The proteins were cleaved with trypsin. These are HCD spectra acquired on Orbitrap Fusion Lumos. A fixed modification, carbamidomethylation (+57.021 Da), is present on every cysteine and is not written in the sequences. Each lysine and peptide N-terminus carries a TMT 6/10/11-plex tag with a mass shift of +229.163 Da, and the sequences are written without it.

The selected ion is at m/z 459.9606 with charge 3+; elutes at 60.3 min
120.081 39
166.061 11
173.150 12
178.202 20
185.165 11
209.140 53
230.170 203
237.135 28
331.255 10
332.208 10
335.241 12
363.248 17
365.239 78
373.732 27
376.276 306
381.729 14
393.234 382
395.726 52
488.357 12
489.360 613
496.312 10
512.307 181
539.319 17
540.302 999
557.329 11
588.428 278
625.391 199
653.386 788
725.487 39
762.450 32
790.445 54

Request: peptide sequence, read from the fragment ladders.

The precursor, m/z 459.9606 with charge state 3+, has neutral mass 1376.860 Da.

We read the y series from the C-terminus, starting from water plus a proton (19.018):
y1 376.276: +357.258 = K(+229.16)
y2 489.360: +113.084 = L/I
y3 588.428: +99.068 = V
y4 725.487: +137.059 = H
The whole peptide (MH+) lies 652.38 above the last y ion, matching an open gap

b ladder (N-terminus first), start = proton (1.007):
b1 393.234: +392.227 = Y with the terminal +229.16
b2 540.302: +147.068 = F
b3 653.386: +113.084 = L/I
b4 790.445: +137.059 = H
Delta (MH+ - H2O - last b): 569.41 = an open gap

Assigned peptide YFIHVLK, theoretical mass 1376.859 Da. The ladders do not distinguish L from I.

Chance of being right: 0.99
Fragment matches: {"b2": 540.30, "b3": 653.39, "y2": 489.36, "b1": 393.23, "y1": 376.28, "y3": 588.43, "cleaved tag": 230.17, "a3": 625.39, "a2": 512.31, "a1": 365.24, "b4": 790.45, "internal-HV-28": 209.14, "b4^2": 395.73, "y4": 725.49, "F immonium": 120.08, "a4": 762.45, "internal-HV": 237.14, "y4^2": 363.25}